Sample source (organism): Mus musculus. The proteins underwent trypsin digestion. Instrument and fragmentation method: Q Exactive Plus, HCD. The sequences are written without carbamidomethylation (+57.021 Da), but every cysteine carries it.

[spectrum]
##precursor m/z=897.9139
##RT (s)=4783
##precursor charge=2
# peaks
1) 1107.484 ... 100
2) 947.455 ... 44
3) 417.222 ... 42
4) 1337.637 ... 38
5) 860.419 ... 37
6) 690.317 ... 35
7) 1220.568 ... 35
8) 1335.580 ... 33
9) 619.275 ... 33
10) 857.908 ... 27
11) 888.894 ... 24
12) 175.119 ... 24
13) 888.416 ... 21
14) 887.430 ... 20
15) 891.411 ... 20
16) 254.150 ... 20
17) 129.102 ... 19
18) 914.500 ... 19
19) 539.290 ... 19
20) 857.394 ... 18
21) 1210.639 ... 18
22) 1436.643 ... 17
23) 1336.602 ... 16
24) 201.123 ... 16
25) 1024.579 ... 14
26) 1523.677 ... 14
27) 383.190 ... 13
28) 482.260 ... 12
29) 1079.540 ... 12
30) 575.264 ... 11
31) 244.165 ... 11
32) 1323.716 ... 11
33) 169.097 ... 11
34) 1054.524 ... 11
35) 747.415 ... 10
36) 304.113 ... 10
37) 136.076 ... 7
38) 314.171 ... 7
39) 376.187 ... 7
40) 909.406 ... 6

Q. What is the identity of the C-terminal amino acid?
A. R, that is, arginine.

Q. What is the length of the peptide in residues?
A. Residue count: 19.

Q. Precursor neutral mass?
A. M = (m/z − 1.00728) × 2 = 1793.813 Da.

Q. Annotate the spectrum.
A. 175.119 is y1+; 417.222 is y5+; 619.275 is y7+; 690.317 is y8+; 860.419 is y10+; 947.455 is y11+; 1107.484 is y12+; 1220.568 is y13+; 1335.580 is y14+; 1436.643 is y15+; 1523.677 is y16+; 575.264 is b6+; 254.150 is b3-H2O+; 244.165 is a3+; 201.123 is int SL; 304.113 is int STD

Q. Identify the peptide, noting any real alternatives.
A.
- ASLSTDICSGLASDGGGAR (very high)

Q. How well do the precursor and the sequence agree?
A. The deviation from the calculated m/z of 897.9180 is -4.5 ppm.

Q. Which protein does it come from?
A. Serine/threonine-protein kinase WNK2 (Wnk2, Q3UH66), residues 1950 to 1968.